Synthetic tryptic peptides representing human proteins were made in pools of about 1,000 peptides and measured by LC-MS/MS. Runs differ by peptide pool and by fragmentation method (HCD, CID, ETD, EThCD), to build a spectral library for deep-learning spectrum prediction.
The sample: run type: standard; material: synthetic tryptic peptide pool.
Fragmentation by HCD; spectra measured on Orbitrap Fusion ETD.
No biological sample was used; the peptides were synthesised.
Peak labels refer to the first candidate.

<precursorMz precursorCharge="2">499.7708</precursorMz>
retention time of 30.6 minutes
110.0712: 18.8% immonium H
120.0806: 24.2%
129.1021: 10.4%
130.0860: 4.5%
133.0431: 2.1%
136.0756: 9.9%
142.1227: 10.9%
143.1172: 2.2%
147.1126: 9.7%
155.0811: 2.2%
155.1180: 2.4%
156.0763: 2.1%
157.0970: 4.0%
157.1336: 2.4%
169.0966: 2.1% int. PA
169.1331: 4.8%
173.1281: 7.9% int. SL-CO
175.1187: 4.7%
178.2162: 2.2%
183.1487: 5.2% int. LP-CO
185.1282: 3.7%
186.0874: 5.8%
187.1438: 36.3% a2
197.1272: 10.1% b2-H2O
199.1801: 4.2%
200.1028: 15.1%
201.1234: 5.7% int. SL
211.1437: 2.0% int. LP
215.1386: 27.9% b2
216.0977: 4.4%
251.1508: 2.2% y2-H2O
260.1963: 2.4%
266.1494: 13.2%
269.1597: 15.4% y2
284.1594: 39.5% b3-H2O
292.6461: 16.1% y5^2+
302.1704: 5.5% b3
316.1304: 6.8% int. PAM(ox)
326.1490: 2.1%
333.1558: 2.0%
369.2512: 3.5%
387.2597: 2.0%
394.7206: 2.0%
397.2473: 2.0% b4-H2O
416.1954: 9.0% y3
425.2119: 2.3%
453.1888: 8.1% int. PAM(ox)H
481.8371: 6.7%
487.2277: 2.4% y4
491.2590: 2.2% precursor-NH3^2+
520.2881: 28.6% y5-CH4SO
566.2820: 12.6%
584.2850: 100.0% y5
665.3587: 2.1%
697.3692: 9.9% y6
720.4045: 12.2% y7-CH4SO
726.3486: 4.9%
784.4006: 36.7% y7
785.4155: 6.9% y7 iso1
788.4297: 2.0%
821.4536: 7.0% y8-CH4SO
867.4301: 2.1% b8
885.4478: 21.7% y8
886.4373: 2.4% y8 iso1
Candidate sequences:
#1 ITSLPAM(ox)HL, probability 0.99
Chemical formula: C44H75N11O13S
Theoretical neutral mass: 997.5267 Da
Precursor error: +0.4 ppm
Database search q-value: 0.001
Neutral mass: 997.527 Da
Cleavage: one end was not made by the enzyme
Residues whose order the peaks leave open: none